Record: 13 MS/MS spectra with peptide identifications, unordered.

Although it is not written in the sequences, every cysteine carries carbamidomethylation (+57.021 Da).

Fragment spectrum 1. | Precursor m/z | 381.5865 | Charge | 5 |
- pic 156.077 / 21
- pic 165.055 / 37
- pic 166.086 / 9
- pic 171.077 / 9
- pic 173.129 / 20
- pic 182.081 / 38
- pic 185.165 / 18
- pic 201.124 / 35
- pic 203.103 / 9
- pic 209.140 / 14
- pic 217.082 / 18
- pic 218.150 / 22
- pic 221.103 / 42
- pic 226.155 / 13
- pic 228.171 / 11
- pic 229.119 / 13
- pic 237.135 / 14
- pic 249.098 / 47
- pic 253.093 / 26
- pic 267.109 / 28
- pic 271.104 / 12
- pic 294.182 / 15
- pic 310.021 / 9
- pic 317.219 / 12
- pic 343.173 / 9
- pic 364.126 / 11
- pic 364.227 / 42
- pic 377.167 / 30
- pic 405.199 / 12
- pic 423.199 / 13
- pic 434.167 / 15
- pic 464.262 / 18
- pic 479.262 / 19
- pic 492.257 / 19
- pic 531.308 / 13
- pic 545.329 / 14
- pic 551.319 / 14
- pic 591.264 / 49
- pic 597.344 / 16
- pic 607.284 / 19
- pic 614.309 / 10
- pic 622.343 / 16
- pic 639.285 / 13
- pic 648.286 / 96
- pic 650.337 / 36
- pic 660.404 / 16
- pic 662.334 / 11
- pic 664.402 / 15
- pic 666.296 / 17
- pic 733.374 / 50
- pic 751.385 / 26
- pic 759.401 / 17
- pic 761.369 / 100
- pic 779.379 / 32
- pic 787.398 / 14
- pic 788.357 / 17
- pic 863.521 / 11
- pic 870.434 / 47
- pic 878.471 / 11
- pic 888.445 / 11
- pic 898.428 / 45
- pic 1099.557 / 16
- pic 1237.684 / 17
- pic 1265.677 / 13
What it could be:
1. EHRADGLHVTPKEHDY | 90%
Calculated monoisotopic mass: 1902.8973 Da | Cleavages seen: 6 of 15 | Protein's organism: Caenorhabditis elegans
Marked peaks:
ion	m/z
y1	182.08
b3-H2O++	203.10
b2-H2O	249.10
b2	267.11
internal RAD	343.17
internal DGLH	423.20
y3	434.17
internal PKEH	492.26
b5-H2O	591.26
internal PKEHD	607.28
b6-H2O	648.29
b6	666.30
a7	751.39
b7-H2O	761.37
b7	779.38
y6	788.36
b8-H2O	898.43

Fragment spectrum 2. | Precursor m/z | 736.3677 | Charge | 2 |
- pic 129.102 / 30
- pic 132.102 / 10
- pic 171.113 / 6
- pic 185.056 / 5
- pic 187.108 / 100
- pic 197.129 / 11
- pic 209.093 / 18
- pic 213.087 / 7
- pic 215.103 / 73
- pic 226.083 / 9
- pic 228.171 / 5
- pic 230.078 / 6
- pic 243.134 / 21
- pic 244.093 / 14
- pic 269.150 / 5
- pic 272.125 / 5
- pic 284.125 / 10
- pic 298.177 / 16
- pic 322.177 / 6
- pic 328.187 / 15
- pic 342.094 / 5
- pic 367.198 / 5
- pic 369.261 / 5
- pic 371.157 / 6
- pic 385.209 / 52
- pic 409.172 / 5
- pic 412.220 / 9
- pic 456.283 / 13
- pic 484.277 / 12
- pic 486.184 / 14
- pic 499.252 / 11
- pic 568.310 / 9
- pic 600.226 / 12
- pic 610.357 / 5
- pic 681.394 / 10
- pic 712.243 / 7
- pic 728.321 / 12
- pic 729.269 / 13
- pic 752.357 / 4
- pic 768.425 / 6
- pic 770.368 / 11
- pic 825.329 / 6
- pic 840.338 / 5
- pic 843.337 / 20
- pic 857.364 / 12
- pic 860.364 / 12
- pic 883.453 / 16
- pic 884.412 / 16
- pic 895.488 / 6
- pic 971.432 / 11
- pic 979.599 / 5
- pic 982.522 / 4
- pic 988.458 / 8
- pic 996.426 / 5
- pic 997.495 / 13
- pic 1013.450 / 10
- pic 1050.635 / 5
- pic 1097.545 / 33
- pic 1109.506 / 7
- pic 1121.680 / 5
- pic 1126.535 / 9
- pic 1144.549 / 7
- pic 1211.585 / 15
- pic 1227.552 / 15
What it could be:
1. DVLGVKPDASDNEL | 99%
Calculated monoisotopic mass: 1470.7202 Da | Cleavages seen: 10 of 13 | Protein's organism: Caenorhabditis elegans
Marked peaks:
ion	m/z
y1	132.10
internal LG	171.11
a2	187.11
internal PD	213.09
b2	215.10
internal NE-H2O	226.08
internal VK	228.17
internal DN	230.08
y2-H2O	243.13
internal NE	244.09
internal PDA	284.13
b3	328.19
b4-H2O	367.20
internal PDAS	371.16
b4	385.21
internal KPDA	412.22
a5	456.28
b5	484.28
internal PDASD	486.18
internal PDASDN	600.23
y8-NH3	843.34
y8	860.36
b9	895.49
y9-NH3	971.43
b10	982.52
y9	988.46
b11	1097.55
y11-H2O	1126.54
y11	1144.55
b12	1211.59

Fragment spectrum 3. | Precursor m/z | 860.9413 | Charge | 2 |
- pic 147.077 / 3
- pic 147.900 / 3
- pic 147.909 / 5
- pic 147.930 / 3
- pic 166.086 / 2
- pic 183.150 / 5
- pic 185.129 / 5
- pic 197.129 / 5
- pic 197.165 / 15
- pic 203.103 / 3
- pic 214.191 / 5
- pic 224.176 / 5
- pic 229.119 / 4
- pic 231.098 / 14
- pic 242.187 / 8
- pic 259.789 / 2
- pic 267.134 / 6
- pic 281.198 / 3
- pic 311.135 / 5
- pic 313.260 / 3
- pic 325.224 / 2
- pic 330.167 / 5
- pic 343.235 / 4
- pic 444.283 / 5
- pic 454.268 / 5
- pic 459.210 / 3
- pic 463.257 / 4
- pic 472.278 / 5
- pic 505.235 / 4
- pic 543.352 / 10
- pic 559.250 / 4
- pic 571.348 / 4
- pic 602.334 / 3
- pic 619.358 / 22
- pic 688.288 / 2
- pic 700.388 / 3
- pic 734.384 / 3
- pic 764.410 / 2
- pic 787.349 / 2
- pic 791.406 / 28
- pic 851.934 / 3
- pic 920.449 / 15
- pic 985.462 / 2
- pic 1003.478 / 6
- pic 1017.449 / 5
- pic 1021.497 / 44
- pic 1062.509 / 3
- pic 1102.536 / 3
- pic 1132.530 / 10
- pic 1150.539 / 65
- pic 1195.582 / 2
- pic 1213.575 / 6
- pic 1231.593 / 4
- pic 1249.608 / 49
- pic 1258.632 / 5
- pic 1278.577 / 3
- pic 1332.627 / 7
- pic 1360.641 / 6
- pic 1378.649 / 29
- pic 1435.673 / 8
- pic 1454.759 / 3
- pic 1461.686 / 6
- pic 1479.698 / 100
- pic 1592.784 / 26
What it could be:
1. KITEVETEGDRPVTF | 99%
Calculated monoisotopic mass: 1719.8679 Da | Cleavages seen: 13 of 14
Marked peaks:
ion	m/z
y1	166.09
internal PV	197.13
internal TE-CO	203.10
a2	214.19
b2-H2O	224.18
internal EV	229.12
internal TE	231.10
b2	242.19
y2	267.13
b3-H2O	325.22
internal TEV	330.17
b3	343.24
a4	444.28
b4-H2O	454.27
internal TEVE	459.21
y4	463.26
b4	472.28
a5	543.35
b5	571.35
y5-NH3	602.33
y5	619.36
b6	700.39
y6	734.38
y7	791.41
parent-H2O++	851.93
y8	920.45
y9-H2O	1003.48
y9	1021.50
b10	1102.54
y10-H2O	1132.53
y10	1150.54
y11-H2O	1231.59
y11	1249.61
b11	1258.63
y12-H2O	1360.64
y12	1378.65
b13	1454.76
y13-H2O	1461.69
y13	1479.70
y14	1592.78

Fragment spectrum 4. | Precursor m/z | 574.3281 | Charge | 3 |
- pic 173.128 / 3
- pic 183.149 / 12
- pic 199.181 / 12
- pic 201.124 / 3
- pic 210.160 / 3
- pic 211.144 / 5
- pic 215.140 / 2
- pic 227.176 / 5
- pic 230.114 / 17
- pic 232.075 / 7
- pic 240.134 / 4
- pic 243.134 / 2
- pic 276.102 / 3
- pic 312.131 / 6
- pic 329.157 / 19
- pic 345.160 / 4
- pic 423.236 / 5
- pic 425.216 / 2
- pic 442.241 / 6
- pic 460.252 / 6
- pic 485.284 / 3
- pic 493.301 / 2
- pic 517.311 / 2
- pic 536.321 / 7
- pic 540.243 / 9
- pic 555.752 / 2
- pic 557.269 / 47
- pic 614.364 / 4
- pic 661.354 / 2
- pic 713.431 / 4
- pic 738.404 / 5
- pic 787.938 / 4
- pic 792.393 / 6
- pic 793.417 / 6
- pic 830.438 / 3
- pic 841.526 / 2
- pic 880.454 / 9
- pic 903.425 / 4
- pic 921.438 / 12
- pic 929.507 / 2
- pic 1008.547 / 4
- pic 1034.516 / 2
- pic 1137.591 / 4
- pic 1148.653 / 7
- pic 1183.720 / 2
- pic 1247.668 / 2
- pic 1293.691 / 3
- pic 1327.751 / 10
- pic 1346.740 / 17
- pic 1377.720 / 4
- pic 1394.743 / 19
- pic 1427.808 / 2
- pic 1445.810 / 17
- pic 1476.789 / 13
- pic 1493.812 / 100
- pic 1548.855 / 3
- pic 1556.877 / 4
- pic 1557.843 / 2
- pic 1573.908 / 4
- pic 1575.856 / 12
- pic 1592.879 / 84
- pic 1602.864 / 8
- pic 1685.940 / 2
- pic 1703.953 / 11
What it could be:
1. KVVTREKSEQITRF | 99%
Calculated monoisotopic mass: 1719.9632 Da | Cleavages seen: 10 of 13 | Protein's organism: Caenorhabditis elegans
Marked peaks:
ion	m/z
internal VT-CO	173.13
internal VT	201.12
b2-H2O	210.16
b2-NH3	211.14
internal IT	215.14
y3	423.24
y4	536.32
b6	713.43
y12-H2O++	738.40
y13-H2O++	787.94
y6	793.42
b7	841.53
y7	880.45
y8	1008.55
y9	1137.59
y10	1293.69
y11-NH3	1377.72
y11	1394.74
y12-NH3	1476.79
y12	1493.81
y13-NH3	1575.86
y13	1592.88

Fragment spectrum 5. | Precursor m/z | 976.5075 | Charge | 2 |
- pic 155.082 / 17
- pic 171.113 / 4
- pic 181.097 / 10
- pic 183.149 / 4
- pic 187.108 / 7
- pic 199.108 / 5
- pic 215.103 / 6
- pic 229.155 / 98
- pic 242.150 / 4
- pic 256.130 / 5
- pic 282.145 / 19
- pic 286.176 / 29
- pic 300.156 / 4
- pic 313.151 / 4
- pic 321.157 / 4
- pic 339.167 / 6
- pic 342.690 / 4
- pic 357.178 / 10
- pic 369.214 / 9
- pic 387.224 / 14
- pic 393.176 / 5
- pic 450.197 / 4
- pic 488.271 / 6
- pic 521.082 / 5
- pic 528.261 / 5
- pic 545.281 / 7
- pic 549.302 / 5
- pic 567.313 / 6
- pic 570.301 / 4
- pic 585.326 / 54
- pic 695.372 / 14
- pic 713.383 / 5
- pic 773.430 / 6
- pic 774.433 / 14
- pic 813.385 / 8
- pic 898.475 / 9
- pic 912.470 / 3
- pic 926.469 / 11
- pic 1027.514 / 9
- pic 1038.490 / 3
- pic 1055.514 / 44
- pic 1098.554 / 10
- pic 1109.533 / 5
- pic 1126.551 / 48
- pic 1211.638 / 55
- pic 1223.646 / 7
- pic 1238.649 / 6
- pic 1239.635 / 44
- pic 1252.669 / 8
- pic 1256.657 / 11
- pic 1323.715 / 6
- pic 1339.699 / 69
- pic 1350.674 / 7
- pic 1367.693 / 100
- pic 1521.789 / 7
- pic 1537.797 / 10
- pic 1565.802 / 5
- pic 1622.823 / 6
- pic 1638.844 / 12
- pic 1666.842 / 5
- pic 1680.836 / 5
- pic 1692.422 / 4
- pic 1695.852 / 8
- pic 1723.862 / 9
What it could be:
1. DVAQREGGLEAIQPTTGPL | 99%
Calculated monoisotopic mass: 1951.0011 Da | Cleavages seen: 12 of 18 | Protein's organism: Caenorhabditis elegans
Marked peaks:
ion	m/z
internal GP	155.08
internal VA	171.11
internal PT-H2O	181.10
a2	187.11
internal PT	199.11
b2	215.10
y2	229.16
internal IQ	242.15
internal TGP	256.13
internal GLE-H2O	282.15
y3	286.18
internal GLE	300.16
internal EGGL	357.18
y4-H2O	369.21
y4	387.22
y5	488.27
b10++	528.26
y6-H2O	567.31
b5	570.30
y6	585.33
y7-H2O	695.37
y7	713.38
b8	813.39
a9	898.48
b9	926.47
a10	1027.51
b10-NH3	1038.49
b10	1055.51
a11	1098.55
b11-NH3	1109.53
b11	1126.55
a12	1211.64
b12	1239.64
a13	1339.70
b13-NH3	1350.67
b13	1367.69
y15-NH3	1521.79
a15	1537.80
b15	1565.80
a16	1638.84
b16	1666.84
b17	1723.86

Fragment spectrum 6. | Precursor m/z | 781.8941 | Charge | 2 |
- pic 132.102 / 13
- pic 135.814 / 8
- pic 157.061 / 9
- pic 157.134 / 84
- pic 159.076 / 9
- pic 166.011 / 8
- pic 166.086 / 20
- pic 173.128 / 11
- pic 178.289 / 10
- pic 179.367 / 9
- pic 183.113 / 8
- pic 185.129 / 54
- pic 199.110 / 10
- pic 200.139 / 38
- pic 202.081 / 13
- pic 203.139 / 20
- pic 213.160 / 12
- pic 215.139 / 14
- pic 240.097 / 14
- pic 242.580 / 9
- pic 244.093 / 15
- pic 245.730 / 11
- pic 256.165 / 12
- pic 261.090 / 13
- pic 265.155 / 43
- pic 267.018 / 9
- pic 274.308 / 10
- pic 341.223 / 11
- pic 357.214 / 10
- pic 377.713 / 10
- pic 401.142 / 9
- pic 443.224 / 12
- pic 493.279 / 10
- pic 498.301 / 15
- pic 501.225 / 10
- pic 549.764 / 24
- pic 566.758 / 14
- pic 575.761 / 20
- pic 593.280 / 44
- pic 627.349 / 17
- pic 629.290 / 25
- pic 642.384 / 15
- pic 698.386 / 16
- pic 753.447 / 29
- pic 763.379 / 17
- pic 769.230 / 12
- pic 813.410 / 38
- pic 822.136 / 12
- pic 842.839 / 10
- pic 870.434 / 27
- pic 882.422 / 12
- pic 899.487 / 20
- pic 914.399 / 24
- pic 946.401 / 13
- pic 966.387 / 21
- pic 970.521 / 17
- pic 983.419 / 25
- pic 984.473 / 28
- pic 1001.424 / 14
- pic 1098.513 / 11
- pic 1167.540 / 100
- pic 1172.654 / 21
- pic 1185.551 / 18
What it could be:
1. AIAKNEADGNNSLVF | 99%
Calculated monoisotopic mass: 1561.7736 Da | Cleavages seen: 12 of 14 | Protein's organism: Caenorhabditis elegans
Marked peaks:
ion	m/z
a2	157.13
y1	166.09
b2	185.13
internal AK	200.14
internal NS	202.08
internal LV	213.16
internal NE	244.09
b3	256.17
y2	265.16
internal DGNN	401.14
internal AKNE	443.22
b5	498.30
b11++	549.76
b12++	593.28
b6	627.35
b7	698.39
b8	813.41
b9	870.43
b10	984.47
b11	1098.51
b12-H2O	1167.54
b12	1185.55

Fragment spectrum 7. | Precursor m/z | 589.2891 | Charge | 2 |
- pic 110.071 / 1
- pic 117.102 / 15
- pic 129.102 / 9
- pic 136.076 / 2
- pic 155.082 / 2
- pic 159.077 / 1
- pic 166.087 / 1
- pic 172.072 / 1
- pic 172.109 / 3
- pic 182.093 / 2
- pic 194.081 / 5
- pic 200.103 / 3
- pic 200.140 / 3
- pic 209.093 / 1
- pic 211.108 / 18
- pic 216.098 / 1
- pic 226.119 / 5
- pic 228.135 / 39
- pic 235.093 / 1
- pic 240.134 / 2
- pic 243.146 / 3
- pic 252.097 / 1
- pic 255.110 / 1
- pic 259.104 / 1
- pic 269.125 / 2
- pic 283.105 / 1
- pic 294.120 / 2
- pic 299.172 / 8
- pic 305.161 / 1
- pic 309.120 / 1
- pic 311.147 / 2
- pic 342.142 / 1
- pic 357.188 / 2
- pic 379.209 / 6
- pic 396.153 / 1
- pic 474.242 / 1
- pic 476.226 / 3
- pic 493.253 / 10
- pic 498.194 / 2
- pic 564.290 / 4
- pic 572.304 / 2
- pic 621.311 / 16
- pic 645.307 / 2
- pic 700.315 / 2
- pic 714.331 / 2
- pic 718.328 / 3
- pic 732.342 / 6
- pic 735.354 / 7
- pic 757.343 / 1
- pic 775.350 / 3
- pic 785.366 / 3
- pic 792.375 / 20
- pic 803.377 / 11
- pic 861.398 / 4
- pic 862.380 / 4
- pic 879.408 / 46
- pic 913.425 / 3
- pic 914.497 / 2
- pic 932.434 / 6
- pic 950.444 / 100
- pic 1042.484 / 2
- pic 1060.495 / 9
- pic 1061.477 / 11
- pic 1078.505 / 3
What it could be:
1. VQASGNGANGRF | 99%
Calculated monoisotopic mass: 1176.5636 Da | Cleavages seen: 10 of 11 | Protein's organism: Caenorhabditis elegans
Marked peaks:
ion	m/z
internal AS	159.08
y1	166.09
internal GN	172.07
internal QA-CO	172.11
internal QA	200.10
a2	200.14
b2-NH3	211.11
internal ASG	216.10
b2	228.14
internal SGN	259.10
b3	299.17
y2-NH3	305.16
y3	379.21
y4-NH3	476.23
y4	493.25
y5	564.29
y6	621.31
y7-NH3	718.33
y7	735.35
y8-NH3	775.35
y8	792.38
y9-H2O	861.40
y9-NH3	862.38
y9	879.41
y10-H2O	932.43
y10	950.44
y11-H2O	1060.50
y11-NH3	1061.48
y11	1078.51

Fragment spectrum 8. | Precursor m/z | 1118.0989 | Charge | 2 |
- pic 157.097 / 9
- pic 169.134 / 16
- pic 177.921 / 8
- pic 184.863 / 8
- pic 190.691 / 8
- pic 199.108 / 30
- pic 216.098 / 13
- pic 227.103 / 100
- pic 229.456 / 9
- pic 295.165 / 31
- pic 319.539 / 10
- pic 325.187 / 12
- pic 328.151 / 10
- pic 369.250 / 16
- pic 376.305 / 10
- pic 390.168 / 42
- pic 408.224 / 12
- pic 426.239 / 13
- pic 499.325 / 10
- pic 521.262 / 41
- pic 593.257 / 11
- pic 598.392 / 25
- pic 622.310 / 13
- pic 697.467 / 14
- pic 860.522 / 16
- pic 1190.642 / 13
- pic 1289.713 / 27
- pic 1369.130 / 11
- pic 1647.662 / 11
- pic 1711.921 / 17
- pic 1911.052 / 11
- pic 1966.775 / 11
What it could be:
1. TKVGLVVYDSQVPVGATPEYL | 90%
Calculated monoisotopic mass: 2234.1835 Da | Cleavages seen: 9 of 20 | Protein's organism: Caenorhabditis elegans
Marked peaks:
ion	m/z
y2	295.17
internal QVP	325.19
internal TPE	328.15
internal VGLV	369.25
internal PEY	390.17
b5	499.33
y4	521.26
b6	598.39
y5	622.31
b7	697.47
b8	860.52
b11	1190.64
b12	1289.71

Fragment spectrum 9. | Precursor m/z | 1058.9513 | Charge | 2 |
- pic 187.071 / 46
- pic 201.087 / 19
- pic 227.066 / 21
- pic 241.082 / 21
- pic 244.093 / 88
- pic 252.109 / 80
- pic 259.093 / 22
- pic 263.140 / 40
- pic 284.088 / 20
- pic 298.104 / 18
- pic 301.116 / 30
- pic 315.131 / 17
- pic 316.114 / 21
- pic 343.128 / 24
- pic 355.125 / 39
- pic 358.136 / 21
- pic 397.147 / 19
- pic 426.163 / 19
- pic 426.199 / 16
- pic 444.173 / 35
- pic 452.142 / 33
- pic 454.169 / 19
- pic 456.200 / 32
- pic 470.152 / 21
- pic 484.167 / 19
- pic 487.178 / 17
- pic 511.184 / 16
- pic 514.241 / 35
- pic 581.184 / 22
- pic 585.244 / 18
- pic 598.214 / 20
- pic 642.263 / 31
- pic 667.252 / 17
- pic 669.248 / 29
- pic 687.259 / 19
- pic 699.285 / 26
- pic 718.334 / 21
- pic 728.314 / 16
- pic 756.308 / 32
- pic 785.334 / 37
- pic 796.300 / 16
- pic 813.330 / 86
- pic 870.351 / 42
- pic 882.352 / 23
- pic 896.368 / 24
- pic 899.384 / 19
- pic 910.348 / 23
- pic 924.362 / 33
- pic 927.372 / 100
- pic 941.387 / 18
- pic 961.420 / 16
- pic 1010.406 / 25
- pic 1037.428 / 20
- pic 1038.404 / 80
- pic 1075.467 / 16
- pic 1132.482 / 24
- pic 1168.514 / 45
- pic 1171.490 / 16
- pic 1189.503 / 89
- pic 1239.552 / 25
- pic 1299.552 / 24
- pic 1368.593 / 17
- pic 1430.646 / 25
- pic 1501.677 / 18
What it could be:
1. DQGGEEALQGGGGGGEGFHNPF | 99%
Calculated monoisotopic mass: 2115.8882 Da | Cleavages seen: 13 of 21 | Protein's organism: Caenorhabditis elegans
Marked peaks:
ion	m/z
b2-NH3	227.07
b2	244.09
y2	263.14
b3-NH3	284.09
internal GEE-H2O	298.10
b3	301.12
internal GEE	316.11
b4	358.14
internal GFHN	456.20
b5-NH3	470.15
b5	487.18
y4	514.24
b6-H2O	598.21
b7-H2O	669.25
b7	687.26
y6	718.33
y9	961.42
y11	1075.47
y12	1132.48
y13-H2O	1171.49
y13	1189.50
y14-H2O	1299.55
y15	1430.65
y16	1501.68

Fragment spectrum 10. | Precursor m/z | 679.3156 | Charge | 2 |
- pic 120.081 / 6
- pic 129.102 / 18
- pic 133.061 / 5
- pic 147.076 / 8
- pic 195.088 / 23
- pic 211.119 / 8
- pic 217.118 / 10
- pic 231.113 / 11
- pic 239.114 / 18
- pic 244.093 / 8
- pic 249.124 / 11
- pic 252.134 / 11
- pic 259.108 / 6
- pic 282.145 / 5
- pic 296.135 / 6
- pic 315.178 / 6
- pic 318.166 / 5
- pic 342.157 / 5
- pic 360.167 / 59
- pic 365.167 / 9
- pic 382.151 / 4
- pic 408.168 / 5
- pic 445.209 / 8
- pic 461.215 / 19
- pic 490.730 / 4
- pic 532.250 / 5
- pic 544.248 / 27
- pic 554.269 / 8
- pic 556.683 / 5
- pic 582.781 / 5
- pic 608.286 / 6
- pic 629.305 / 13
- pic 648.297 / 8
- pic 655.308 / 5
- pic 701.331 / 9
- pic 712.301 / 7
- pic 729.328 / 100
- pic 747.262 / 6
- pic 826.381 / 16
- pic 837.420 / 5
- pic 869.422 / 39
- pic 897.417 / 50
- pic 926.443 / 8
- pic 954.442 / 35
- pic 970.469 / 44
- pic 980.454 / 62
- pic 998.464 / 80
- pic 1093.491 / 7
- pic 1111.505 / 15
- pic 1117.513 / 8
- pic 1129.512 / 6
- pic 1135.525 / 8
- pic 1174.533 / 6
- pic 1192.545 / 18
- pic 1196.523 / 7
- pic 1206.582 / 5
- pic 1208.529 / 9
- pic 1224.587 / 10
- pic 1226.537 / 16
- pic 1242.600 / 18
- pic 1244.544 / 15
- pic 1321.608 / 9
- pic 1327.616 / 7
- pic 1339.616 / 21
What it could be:
1. TGRNDANPATHGF | 99%
Calculated monoisotopic mass: 1356.6171 Da | Cleavages seen: 8 of 12 | Protein's organism: Caenorhabditis elegans
Marked peaks:
ion	m/z
imm F	120.08
internal HG	195.09
internal TH-CO	211.12
internal TH	239.11
internal THG	296.14
b3	315.18
y3-H2O	342.16
y3	360.17
b7++	365.17
y4	461.22
b10-H2O++	490.73
y5	532.25
b5	544.25
y6	629.31
a7	701.33
b7-NH3	712.30
b7	729.33
b8	826.38
a9	869.42
b9	897.42
a10	970.47
b10-H2O	980.45
b10	998.46
b11-H2O	1117.51
b11	1135.53
b12-H2O	1174.53
b12	1192.55

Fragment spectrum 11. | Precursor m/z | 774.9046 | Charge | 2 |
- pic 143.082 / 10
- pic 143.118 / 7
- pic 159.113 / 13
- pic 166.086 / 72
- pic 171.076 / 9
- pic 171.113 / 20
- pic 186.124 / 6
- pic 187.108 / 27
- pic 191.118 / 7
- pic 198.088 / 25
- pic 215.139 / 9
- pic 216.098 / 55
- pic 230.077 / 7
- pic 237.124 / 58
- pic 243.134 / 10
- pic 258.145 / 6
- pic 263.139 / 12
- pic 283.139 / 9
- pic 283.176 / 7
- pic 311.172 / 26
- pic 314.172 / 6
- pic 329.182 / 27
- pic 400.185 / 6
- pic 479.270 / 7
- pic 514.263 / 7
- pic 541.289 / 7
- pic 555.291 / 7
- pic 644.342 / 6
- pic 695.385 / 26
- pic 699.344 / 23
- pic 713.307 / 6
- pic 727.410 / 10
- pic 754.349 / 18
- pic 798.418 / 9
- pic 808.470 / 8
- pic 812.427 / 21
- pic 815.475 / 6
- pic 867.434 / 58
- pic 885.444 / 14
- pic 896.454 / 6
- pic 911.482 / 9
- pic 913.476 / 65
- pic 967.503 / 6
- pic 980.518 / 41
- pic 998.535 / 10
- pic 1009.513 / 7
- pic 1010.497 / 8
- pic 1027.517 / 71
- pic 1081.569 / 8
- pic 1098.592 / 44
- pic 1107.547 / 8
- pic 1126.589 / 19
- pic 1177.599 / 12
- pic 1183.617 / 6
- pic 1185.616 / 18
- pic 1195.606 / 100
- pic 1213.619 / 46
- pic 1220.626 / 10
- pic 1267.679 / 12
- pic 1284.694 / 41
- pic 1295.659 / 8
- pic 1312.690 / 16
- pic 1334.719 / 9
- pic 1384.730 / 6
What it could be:
1. NTILERADNVSVAF | 99%
Calculated monoisotopic mass: 1547.7944 Da | Cleavages seen: 10 of 13 | Protein's organism: Caenorhabditis elegans
Marked peaks:
ion	m/z
internal VA-CO	143.12
internal VS-CO	159.11
y1	166.09
internal VA	171.11
internal VS	187.11
b2-H2O	198.09
internal TI	215.14
b2	216.10
internal DN	230.08
y2	237.12
internal LE	243.13
internal SVA	258.15
b3-H2O	311.17
b3	329.18
internal ADNV	400.19
b9++	514.26
b6	727.41
b8-NH3	896.45
b8	913.48
b9-H2O	1009.51
b9-NH3	1010.50
b9	1027.52
a10	1098.59
y10	1107.55
b10	1126.59
a11	1185.62
b11-H2O	1195.61
b11	1213.62
y11	1220.63
a12	1284.69
b12-NH3	1295.66
b12	1312.69

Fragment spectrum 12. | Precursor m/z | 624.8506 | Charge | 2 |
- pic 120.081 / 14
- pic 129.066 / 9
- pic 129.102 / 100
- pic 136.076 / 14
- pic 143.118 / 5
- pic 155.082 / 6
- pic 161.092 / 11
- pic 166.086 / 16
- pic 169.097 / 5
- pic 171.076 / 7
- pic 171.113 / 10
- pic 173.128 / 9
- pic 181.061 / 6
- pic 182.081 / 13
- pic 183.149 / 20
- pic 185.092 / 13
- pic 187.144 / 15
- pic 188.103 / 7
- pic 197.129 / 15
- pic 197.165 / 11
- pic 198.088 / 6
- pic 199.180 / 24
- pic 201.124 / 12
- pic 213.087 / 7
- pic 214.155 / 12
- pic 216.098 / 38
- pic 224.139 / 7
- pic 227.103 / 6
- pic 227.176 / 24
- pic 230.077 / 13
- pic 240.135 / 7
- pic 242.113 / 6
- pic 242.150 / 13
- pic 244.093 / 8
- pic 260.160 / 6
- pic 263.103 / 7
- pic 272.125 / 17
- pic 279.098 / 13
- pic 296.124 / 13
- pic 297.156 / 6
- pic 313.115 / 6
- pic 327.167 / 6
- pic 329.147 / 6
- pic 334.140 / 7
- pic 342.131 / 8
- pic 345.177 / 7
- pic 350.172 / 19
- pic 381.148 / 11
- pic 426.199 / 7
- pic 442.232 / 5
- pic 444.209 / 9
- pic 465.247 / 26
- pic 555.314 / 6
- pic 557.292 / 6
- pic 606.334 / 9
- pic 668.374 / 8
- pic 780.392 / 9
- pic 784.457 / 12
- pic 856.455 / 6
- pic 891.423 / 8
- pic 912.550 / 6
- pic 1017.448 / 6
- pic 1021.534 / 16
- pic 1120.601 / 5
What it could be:
1. KVIQDSIKGNF | 99%
Calculated monoisotopic mass: 1247.6874 Da | Cleavages seen: 6 of 10 | Protein's organism: Caenorhabditis elegans
Marked peaks:
ion	m/z
imm F	120.08
y1	166.09
y2-NH3	263.10
y4	465.25
y7	780.39
b7	784.46
y8-NH3	891.42
b8	912.55
y9	1021.53
y10	1120.60

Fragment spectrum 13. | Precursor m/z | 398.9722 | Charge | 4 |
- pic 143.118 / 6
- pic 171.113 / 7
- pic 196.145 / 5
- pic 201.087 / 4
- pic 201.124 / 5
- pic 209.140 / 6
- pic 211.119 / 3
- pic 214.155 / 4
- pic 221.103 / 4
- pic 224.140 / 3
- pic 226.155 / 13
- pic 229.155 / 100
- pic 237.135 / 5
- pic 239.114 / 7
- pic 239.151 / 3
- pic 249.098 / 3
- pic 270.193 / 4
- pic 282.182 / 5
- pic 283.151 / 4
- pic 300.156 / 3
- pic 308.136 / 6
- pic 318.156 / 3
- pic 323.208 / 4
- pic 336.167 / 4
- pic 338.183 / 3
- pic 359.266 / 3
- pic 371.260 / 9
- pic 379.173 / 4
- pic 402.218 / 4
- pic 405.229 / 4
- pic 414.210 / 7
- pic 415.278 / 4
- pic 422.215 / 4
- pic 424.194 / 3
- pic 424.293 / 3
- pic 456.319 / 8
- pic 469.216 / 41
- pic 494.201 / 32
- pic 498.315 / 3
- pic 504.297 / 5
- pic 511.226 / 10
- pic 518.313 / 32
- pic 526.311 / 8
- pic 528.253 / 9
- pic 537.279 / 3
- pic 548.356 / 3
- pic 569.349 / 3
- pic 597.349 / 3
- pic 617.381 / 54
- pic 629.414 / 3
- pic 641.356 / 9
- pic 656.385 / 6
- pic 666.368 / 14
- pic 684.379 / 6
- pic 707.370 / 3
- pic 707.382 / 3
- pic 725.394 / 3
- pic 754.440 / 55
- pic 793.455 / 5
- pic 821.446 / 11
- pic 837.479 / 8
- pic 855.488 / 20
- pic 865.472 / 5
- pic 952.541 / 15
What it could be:
1. NARADLPTHVVRML | 90%
Calculated monoisotopic mass: 1591.8617 Da | Cleavages seen: 6 of 13 | Protein's organism: Caenorhabditis elegans
Marked peaks:
ion	m/z
internal ADL	300.16
internal PTH-H2O	318.16
internal PTH	336.17
internal THV	338.18
y3-NH3	402.22
internal ARAD	414.21
b5-NH3	511.23
y4	518.31
b5	528.25
y5	617.38
y6	754.44
y7-H2O	837.48
y7	855.49
y8	952.54

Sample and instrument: The sample originates from Caenorhabditis elegans. enzyme=chymotrypsin.